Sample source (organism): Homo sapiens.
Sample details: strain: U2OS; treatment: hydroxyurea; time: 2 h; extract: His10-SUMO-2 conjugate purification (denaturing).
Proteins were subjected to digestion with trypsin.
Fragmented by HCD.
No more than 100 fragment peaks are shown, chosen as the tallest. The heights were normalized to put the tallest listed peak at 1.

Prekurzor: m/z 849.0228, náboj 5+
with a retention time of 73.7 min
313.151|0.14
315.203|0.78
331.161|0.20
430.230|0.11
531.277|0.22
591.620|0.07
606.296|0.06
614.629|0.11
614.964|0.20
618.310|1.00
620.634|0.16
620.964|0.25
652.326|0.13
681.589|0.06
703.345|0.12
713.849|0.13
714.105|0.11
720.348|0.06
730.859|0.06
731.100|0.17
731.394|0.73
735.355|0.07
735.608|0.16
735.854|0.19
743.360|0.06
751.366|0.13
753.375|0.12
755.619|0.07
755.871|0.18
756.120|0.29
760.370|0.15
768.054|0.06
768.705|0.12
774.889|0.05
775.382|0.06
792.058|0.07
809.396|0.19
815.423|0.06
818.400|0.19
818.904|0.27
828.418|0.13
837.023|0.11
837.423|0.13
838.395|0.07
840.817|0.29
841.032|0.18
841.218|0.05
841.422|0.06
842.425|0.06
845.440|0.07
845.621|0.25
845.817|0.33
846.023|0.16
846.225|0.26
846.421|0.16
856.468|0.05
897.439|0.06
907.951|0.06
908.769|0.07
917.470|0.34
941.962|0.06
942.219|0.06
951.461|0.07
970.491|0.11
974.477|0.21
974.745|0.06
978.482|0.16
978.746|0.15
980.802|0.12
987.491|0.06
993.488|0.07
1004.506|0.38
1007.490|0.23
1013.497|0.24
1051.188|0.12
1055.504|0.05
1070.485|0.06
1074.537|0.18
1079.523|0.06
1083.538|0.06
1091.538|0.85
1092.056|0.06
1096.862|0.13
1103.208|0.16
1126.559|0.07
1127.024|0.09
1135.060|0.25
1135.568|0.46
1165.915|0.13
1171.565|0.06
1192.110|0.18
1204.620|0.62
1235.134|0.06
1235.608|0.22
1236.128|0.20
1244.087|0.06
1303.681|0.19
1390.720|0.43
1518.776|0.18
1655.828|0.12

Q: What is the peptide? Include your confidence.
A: (+43.01)-SSLFHQGGRSSTFLSHSISNQANVHQSVISSWLSTDPAK, very high

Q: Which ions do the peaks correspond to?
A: 313.151 (b(3)-18), 315.203 (y(3)), 331.161 (b(3)), 430.230 (y(4)), 531.277 (y(5)), 591.620 (b(16)(3+)), 618.310 (y(6)), 620.634 (b(17)(3+)), 620.964 (b(17)(3+) isotope), 731.394 (y(7)), 774.889 (b(14)(2+)), 809.396 (b(15)-18(2+)), 818.400 (b(15)(2+)), 818.904 (b(15)(2+) isotope), 828.418 (y(15)(2+)), 845.621 (precursor-17(5+)), 845.817 (precursor-17(5+) isotope), 846.023 (precursor-17(5+) 2nd isotope), 846.225 (precursor-17(5+) 3rd isotope), 917.470 (y(8)), 970.491 (y(18)(2+)), 978.482 (b(18)-17(2+)), 987.491 (y(9)-17), 1004.506 (y(9)), 1013.497 (b(9)), 1091.538 (y(10)), 1126.559 (y(21)-17(2+)), 1135.060 (y(21)(2+)), 1135.568 (y(21)(2+) isotope), 1204.620 (y(11)), 1235.134 (y(23)(2+)), 1244.087 (b(23)(2+)), 1303.681 (y(12)), 1390.720 (y(13)), 1518.776 (y(14)), 1655.828 (y(15))

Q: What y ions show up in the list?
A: y3, y4, y5, y6, y7, y8, y9, y10, y11, y12, y13, y14, y15, y18, y21 and y23.

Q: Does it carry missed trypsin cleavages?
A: 1, located after R9.